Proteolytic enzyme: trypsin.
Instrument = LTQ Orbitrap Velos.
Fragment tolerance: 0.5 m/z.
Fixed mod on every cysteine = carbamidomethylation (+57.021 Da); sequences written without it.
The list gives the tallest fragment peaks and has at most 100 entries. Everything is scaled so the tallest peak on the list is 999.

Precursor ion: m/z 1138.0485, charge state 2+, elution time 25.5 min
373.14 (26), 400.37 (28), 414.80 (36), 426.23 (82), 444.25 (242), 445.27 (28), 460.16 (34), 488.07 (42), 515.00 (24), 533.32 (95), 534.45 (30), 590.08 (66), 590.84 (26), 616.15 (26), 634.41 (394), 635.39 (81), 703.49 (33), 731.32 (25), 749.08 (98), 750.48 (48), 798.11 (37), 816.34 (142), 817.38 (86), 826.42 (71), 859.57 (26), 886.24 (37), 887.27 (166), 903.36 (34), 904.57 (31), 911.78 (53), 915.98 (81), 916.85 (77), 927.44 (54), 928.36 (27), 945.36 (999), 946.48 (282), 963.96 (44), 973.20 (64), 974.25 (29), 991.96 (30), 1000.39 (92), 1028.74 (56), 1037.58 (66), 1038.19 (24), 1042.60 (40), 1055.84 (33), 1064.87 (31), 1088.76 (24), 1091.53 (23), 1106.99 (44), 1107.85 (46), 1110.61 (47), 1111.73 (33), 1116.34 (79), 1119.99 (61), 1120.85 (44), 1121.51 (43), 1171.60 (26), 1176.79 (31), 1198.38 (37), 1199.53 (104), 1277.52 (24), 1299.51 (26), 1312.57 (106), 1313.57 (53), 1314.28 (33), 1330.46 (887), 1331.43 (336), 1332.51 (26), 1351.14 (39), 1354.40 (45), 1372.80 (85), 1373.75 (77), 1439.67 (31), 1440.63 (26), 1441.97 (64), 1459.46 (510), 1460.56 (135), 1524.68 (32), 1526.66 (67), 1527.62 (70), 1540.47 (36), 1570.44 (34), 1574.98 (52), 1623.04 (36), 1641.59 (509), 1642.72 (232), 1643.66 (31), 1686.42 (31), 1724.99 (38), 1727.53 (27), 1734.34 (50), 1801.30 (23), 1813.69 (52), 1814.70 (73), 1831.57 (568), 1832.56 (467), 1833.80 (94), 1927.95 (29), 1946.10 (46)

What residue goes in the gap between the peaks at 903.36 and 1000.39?
Gap 97.03: proline (P), residue mass 97.05.

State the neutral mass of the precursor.
Computed: 2274.082 Da. Method: (m/z − 1.00728) × 2.

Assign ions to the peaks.
m/z 533.32: y5
m/z 634.41: y6
m/z 749.08: y7
m/z 945.36: y9
m/z 1372.80: y13
m/z 1459.46: y14
m/z 1831.57: y17
m/z 444.25: b4
m/z 816.34: b7
m/z 903.36: b8
m/z 1000.39: b9
m/z 1330.46: b12
m/z 1526.66: b14
m/z 1641.59: b15
m/z 616.15: y6-H2O
m/z 731.32: y7-H2O
m/z 927.44: y9-H2O
m/z 1813.69: y17-H2O
m/z 1814.70: y17-NH3
m/z 426.23: b4-H2O
m/z 886.24: b8-NH3
m/z 1198.38: b11-NH3
m/z 1312.57: b12-H2O
m/z 445.27: b4 13C
m/z 534.45: y5 13C
m/z 635.39: y6 13C
m/z 817.38: b7 13C
m/z 946.48: y9 13C
m/z 1331.43: b12 13C
m/z 1373.75: y13 13C
m/z 1460.56: y14 13C
m/z 1527.62: b14 13C
m/z 1642.72: b15 13C
m/z 1832.56: y17 13C

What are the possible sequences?
- TTKIPCDSPQSDPVDTPTSTK - 99%

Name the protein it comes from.
Proliferation marker protein Ki-67 (MKI67, P46013), residues 1246 to 1266.

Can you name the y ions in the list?
y5, y6, y7, y9, y13, y14 and y17.

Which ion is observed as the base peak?
Assignment for m/z 945.36: y9, i.e. the last 9 residues (PVDTPTSTK), charge 1+.

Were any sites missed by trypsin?
1 in total, after K3.